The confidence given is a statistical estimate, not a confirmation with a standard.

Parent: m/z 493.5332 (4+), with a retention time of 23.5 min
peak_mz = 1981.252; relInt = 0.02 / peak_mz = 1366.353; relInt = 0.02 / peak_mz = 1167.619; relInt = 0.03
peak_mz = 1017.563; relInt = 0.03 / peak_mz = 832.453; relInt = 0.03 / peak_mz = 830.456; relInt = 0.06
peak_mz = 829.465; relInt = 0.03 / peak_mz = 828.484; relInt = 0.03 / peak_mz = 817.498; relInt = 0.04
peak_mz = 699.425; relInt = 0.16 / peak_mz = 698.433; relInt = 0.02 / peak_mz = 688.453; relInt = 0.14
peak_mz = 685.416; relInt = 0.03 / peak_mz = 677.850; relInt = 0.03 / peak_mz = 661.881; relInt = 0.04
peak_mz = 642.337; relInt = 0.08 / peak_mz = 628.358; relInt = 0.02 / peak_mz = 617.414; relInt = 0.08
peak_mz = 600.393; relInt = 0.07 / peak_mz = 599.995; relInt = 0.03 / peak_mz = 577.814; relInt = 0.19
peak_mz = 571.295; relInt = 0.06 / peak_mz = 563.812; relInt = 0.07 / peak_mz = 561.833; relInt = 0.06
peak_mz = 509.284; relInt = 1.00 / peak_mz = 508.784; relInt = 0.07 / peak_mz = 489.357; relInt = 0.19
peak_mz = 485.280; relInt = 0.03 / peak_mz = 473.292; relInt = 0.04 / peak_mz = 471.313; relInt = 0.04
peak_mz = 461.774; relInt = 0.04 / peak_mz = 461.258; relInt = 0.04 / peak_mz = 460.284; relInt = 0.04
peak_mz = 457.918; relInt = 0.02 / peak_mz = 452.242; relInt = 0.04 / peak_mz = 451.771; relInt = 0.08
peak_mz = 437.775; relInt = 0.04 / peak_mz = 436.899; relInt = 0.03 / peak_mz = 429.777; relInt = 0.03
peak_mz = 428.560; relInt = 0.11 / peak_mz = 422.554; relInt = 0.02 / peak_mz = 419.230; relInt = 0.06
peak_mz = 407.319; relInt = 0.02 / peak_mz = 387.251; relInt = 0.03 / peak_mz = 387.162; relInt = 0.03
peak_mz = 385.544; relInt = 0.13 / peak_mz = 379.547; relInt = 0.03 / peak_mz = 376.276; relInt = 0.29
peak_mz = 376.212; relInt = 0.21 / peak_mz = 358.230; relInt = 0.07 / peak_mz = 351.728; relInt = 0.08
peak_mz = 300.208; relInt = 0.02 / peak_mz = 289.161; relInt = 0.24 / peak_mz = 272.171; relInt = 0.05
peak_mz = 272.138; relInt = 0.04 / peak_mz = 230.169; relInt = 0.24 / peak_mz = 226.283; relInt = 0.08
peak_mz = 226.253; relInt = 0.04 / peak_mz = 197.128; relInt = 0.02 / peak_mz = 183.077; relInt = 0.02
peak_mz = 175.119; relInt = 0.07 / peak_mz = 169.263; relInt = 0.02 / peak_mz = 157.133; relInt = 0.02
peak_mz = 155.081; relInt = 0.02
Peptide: (+229.16)-K(+229.16)DAEN(+0.98)HEAQLK(+229.16) (0.99)
Modifications: a TMT 6/10/11-plex tag on the N-terminus, a TMT 6/10/11-plex tag on K1, deamidation on N5 and a TMT 6/10/11-plex tag on K11; Molecular formula: C77[13C]12H146N19[15N]3O27; Theoretical neutral mass: 1970.1041 Da; Bonds covered: 9 of 10; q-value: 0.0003; Protein match: Nuclear migration protein nudC (NUDC, Q9Y266); Residues: 123-133; Protein's organism: Homo sapiens; Neutral mass: 1970.104 Da; Residues the ladder does not order: K1-D2
Ions assigned:
peak_mz = 1981.252; relInt = 0.02; annotation = none / peak_mz = 1366.353; relInt = 0.02; annotation = none / peak_mz = 1167.619; relInt = 0.03; annotation = none
peak_mz = 1017.563; relInt = 0.03; annotation = b5+ / peak_mz = 832.453; relInt = 0.03; annotation = none / peak_mz = 830.456; relInt = 0.06; annotation = none
peak_mz = 829.465; relInt = 0.03; annotation = none / peak_mz = 828.484; relInt = 0.03; annotation = none / peak_mz = 817.498; relInt = 0.04; annotation = y5+
peak_mz = 699.425; relInt = 0.16; annotation = none / peak_mz = 698.433; relInt = 0.02; annotation = none / peak_mz = 688.453; relInt = 0.14; annotation = y4+
peak_mz = 685.416; relInt = 0.03; annotation = b2-NH3+ / peak_mz = 677.850; relInt = 0.03; annotation = b8++ / peak_mz = 661.881; relInt = 0.04; annotation = none
peak_mz = 642.337; relInt = 0.08; annotation = b7++ / peak_mz = 628.358; relInt = 0.02; annotation = none / peak_mz = 617.414; relInt = 0.08; annotation = y3+
peak_mz = 600.393; relInt = 0.07; annotation = y3-NH3+ / peak_mz = 599.995; relInt = 0.03; annotation = none / peak_mz = 577.814; relInt = 0.19; annotation = b6++
peak_mz = 571.295; relInt = 0.06; annotation = none / peak_mz = 563.812; relInt = 0.07; annotation = none / peak_mz = 561.833; relInt = 0.06; annotation = none
peak_mz = 509.284; relInt = 1.00; annotation = b5++ / peak_mz = 508.784; relInt = 0.07; annotation = none / peak_mz = 489.357; relInt = 0.19; annotation = y2+
peak_mz = 485.280; relInt = 0.03; annotation = none / peak_mz = 473.292; relInt = 0.04; annotation = none / peak_mz = 471.313; relInt = 0.04; annotation = none
peak_mz = 461.774; relInt = 0.04; annotation = none / peak_mz = 461.258; relInt = 0.04; annotation = none / peak_mz = 460.284; relInt = 0.04; annotation = none
peak_mz = 457.918; relInt = 0.02; annotation = none / peak_mz = 452.242; relInt = 0.04; annotation = b8+++ / peak_mz = 451.771; relInt = 0.08; annotation = b4++
peak_mz = 437.775; relInt = 0.04; annotation = none / peak_mz = 436.899; relInt = 0.03; annotation = none / peak_mz = 429.777; relInt = 0.03; annotation = none
peak_mz = 428.560; relInt = 0.11; annotation = b7+++ / peak_mz = 422.554; relInt = 0.02; annotation = none / peak_mz = 419.230; relInt = 0.06; annotation = none
peak_mz = 407.319; relInt = 0.02; annotation = none / peak_mz = 387.251; relInt = 0.03; annotation = b3++ / peak_mz = 387.162; relInt = 0.03; annotation = none
peak_mz = 385.544; relInt = 0.13; annotation = b6+++ / peak_mz = 379.547; relInt = 0.03; annotation = none / peak_mz = 376.276; relInt = 0.29; annotation = y1+
peak_mz = 376.212; relInt = 0.21; annotation = none / peak_mz = 358.230; relInt = 0.07; annotation = none / peak_mz = 351.728; relInt = 0.08; annotation = b2++
peak_mz = 300.208; relInt = 0.02; annotation = none / peak_mz = 289.161; relInt = 0.24; annotation = none / peak_mz = 272.171; relInt = 0.05; annotation = none
peak_mz = 272.138; relInt = 0.04; annotation = none / peak_mz = 230.169; relInt = 0.24; annotation = whole tag / peak_mz = 226.283; relInt = 0.08; annotation = none
peak_mz = 226.253; relInt = 0.04; annotation = none / peak_mz = 197.128; relInt = 0.02; annotation = none / peak_mz = 183.077; relInt = 0.02; annotation = none
peak_mz = 175.119; relInt = 0.07; annotation = none / peak_mz = 169.263; relInt = 0.02; annotation = none / peak_mz = 157.133; relInt = 0.02; annotation = none
peak_mz = 155.081; relInt = 0.02; annotation = none

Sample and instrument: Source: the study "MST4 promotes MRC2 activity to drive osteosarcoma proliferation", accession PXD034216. Taxonomy: Homo sapiens. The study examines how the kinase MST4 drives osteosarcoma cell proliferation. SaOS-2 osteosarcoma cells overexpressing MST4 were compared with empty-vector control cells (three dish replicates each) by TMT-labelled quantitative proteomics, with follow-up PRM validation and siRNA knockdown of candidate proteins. Experimental condition: strain: SaOS-2; material: osteosarcoma cells; tmt mix: MST4 overexpression and empty vector control, three replicates each. Peptides were produced with trypsin as the protease. Instrument: Orbitrap Fusion; fragmentation: HCD.